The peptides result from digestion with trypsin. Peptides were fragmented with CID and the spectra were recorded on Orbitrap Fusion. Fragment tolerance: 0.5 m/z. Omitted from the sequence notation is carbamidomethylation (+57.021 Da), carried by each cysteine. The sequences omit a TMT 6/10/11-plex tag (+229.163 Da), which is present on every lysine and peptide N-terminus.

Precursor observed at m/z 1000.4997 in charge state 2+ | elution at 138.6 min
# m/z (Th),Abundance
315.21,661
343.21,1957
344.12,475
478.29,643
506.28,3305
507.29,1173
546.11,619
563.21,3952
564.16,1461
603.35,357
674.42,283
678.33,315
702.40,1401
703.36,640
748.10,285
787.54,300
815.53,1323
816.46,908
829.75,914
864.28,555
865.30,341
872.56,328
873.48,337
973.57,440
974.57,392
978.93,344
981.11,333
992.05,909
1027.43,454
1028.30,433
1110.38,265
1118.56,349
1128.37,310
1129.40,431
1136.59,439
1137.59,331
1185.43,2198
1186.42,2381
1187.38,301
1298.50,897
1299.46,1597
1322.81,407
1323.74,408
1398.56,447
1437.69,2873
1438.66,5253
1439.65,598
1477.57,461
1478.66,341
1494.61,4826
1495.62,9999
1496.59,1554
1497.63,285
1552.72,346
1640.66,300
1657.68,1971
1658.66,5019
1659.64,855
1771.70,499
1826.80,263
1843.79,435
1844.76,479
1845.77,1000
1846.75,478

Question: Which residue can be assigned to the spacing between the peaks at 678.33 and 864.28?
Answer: A difference of 185.95 is observed; it matches tryptophan (W), residue mass 186.08.

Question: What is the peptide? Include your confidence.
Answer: IYPVLGTYWDNCNR
Probability: 0.99

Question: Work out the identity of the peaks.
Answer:
315.21	a1
343.21	b1
478.29	a2
506.28	b2
507.29	b2 M+1
546.11	y4-NH3
563.21	y4
564.16	y4 M+1
603.35	b3
674.42	a4
678.33	y5
702.40	b4
703.36	b4 M+1
787.54	a5
815.53	b5
829.75	y13++
864.28	y6
865.30	y6 M+1
872.56	b6
973.57	b7
1027.43	y7
1110.38	y8-H2O
1118.56	b8-H2O
1128.37	y8
1136.59	b8
1137.59	b8 M+1
1185.43	y9
1298.50	y10
1322.81	b9
1323.74	b9 M+1
1437.69	b10
1477.57	y12-NH3
1478.66	y12-NH3 M+1
1494.61	y12
1640.66	y13-NH3
1657.68	y13

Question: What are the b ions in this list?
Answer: b1, b2, b3, b4, b5, b6, b7, b8, b9 and b10.

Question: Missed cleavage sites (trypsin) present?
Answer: Zero.

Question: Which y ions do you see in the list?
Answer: y4, y5, y6, y7, y8, y9, y10, y12 and y13.